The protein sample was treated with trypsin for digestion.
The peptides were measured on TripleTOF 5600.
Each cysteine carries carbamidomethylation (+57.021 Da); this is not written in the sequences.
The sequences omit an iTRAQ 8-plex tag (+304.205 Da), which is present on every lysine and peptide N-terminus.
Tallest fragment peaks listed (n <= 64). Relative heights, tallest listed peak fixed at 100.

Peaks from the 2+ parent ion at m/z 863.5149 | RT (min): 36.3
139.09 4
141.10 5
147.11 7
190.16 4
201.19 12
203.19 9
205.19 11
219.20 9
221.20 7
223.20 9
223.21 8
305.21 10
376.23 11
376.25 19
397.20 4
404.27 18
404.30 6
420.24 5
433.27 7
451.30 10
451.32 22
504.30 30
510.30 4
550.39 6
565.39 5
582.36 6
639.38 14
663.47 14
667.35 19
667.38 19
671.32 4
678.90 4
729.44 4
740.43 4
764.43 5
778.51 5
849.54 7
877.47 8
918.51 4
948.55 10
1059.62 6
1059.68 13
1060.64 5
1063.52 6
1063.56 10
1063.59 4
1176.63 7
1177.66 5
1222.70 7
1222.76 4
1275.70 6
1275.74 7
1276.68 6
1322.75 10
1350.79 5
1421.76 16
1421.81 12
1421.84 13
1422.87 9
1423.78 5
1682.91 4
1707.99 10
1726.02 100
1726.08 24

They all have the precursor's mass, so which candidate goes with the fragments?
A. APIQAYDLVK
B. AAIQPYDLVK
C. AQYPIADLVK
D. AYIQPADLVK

(C)
Matched b and y ion counts: 9 for A, 9 for B, 14 for C and 10 for D.

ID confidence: secure
Fragment matches: 451.32 is y1 | 550.39 is y2 | 663.47 is y3 | 778.51 is y4 | 849.54 is y5 | 1059.68 is y7 | 1222.76 is y8 | 1350.79 is y9 | 376.25 is b1 | 504.30 is b2 | 667.38 is b3 | 764.43 is b4 | 948.55 is b6 | 1063.56 is b7 | 1275.74 is b9 | 639.38 is a3 | 510.30 is internal PIADL